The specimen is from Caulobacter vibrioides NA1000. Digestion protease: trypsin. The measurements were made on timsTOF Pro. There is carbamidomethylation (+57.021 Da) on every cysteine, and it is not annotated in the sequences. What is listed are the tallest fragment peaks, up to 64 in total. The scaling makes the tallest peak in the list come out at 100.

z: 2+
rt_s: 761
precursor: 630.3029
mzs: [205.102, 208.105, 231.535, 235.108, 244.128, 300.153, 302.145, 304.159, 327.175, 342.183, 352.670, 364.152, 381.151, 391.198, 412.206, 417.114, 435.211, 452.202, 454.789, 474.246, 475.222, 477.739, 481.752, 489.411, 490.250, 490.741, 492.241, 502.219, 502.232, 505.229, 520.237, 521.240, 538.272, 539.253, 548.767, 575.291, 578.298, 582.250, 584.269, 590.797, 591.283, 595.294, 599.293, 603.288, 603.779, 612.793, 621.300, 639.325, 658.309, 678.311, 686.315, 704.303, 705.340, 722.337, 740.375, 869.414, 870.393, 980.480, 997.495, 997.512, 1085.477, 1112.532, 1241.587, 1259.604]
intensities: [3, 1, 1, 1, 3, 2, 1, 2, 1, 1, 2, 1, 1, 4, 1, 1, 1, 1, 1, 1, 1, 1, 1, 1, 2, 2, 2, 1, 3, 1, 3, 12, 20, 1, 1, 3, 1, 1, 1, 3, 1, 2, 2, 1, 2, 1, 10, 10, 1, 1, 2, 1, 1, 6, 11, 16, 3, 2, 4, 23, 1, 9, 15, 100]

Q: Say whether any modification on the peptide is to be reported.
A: None.

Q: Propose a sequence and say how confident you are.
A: FDKETTPHER
Estimated confidence: secure, 99%

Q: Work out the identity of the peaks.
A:
- a2, 235.108
- int DK, 244.128
- b5-H2O++, 302.145
- y2, 304.159
- b6-H2O++, 352.670
- b3, 391.198
- y7++, 435.211
- y8-H2O++, 490.250
- y8-NH3++, 490.741
- b4-H2O, 502.232
- b4, 520.237
- y4-NH3, 521.240
- y4, 538.272
- b5-H2O, 603.288
- b5, 621.300
- y5, 639.325
- b6, 722.337
- y6, 740.375
- y7, 869.414
- y8-NH3, 980.480
- y8, 997.512
- b9, 1085.477
- y9, 1112.532
- p, 1259.604

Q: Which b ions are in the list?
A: b3, b4, b5, b6 and b9.

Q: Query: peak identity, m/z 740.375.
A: Peak at m/z 740.375, assigned y6: the last 6 residues (TTPHER), charge 1+.

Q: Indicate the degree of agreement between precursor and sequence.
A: Theory gives m/z 630.3044; the error is then -2.4 ppm.

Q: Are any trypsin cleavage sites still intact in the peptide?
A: 1: after K3.